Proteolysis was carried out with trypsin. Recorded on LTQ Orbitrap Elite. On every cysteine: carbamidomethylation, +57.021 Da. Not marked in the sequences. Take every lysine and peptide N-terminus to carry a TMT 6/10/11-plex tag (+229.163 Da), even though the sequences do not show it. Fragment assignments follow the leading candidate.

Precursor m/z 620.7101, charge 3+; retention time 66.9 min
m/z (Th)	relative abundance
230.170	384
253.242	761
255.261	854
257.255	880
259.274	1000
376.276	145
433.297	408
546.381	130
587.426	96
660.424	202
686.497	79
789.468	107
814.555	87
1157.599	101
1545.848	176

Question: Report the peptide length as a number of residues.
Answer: Residues: 10.

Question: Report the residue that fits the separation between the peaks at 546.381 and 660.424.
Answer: Difference 114.043, in line with asparagine (N) (residue mass 114.043).

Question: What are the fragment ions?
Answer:
y1 +K: 376.276
y2 +G: 433.297
y3 +L: 546.381
y4 +N: 660.424
y5 +E: 789.468
b1 +K: 587.426
b2 +V: 686.497
b3 +Q: 814.555
y8-NH3: 1157.599
cleaved tag: 230.170

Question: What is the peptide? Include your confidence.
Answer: KVQEQENLGK, probability 0.99

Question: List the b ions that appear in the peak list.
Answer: b1, b2 and b3.